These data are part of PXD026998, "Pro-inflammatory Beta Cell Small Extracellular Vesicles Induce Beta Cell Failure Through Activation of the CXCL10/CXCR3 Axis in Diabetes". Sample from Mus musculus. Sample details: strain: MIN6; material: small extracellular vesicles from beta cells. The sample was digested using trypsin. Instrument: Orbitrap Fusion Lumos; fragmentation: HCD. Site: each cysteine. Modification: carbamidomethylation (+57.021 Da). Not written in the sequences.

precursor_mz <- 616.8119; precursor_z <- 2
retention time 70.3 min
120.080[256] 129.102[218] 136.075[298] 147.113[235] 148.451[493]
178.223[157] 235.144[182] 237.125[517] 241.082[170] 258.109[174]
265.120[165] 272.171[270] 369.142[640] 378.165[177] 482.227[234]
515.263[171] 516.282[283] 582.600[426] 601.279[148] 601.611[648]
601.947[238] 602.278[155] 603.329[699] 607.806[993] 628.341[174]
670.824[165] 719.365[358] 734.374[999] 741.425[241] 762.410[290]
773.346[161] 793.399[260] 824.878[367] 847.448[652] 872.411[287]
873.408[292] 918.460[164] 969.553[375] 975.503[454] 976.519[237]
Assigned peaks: 272.171 [y2 +PR]; 603.329 [y5 +SLM]; 734.374 [y6 +M]; 847.448 [y7 +L]; 975.503 [y8 +Q]; 258.109 [b2 +QE]; 241.082 [b2-NH3]; 369.142 [b3-NH3]; 482.227 [b4-NH3]; 607.806 [precursor-H2O²⁺]
Peptide matches: {"QEQLMSLMPR": "very strong, 99%"}
Chemical formula: C51H89N15O16S2 | Bonds covered: 5 of 9 | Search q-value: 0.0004 | Protein match: Transmembrane protein 59 (Tmem59, Q9QY73) | Protein positions: 128-137 | Organism: Mus musculus | Precursor neutral mass: 1231.609 Da | Order not fixed by the main ion series: Q1-E2, S6-M8, P9-R10